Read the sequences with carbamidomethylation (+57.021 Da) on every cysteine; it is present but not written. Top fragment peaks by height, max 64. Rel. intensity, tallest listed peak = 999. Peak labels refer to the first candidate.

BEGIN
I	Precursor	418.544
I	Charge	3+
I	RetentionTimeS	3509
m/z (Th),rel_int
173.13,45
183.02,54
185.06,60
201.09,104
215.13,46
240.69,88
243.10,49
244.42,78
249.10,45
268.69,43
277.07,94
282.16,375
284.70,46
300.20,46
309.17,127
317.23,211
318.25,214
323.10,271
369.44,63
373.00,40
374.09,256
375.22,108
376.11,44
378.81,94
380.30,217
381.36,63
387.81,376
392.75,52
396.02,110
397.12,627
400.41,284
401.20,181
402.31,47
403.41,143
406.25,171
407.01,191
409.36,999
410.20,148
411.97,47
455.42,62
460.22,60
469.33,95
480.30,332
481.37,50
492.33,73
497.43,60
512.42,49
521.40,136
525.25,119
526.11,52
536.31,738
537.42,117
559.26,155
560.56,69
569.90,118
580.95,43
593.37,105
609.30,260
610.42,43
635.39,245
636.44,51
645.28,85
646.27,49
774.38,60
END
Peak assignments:
ion	m/z
y_3 +GLK	317.23
y_4 +Y	480.30
y_4 2+	240.69
y_5 +E	609.30
y_8 2+ +RFE	521.40
y_9 2+ +P	569.90
b_5	645.28
b_5 2+	323.10
b_6 +E	774.38
b_6 2+	387.81
b_7 2+ +Y	469.33
y_3-NH3	300.20
b_6-H2O 2+	378.81
y_4 isotope	481.37
y_5 isotope	610.42
Rank 1: DPRFEEYGLK
How sure: almost certain, 99%
Mods: none; Molecular formula: C57H84N14O18; Matched intensity: 24%; Neutral mass: 1252.610 Da; Residues whose order the peaks leave open: R3-E5, G8-K10

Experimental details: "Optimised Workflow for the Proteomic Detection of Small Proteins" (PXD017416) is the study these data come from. Taxon: Bacillus subtilis subsp. subtilis str. 168. Recorded for this sample: strain: 168 trp+; material: cells; extract: Lys-C digest; method: LTQ Orbitrap Elite, CID. Method used for fragmentation: CID. Fragment masses are of low resolution, good to about 0.5 m/z.